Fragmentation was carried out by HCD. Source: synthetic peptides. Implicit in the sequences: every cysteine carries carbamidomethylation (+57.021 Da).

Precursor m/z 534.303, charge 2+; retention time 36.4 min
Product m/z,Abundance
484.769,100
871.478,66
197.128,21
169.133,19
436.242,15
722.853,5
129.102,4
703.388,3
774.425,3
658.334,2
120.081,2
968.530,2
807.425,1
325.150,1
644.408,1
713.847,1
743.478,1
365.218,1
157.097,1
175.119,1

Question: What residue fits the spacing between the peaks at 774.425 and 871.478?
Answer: The gap comes to 97.053. The residue that fits is proline (P), residue mass 97.053.

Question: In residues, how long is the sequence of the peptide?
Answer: Length: 10 residues.

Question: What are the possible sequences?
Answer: VPPAGTWALR, confident

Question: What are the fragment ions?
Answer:
mz,ion
169.133,a2
175.119,y1
197.128,b2
365.218,b4
436.242,y8^2
484.769,y9^2
703.388,y6
774.425,y7
871.478,y8
968.530,y9

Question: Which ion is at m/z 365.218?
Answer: The peak at m/z 365.218 is assigned to b4, which represents the first 4 residues (VPPA), charge 1+.

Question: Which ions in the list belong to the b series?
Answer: b2 and b4.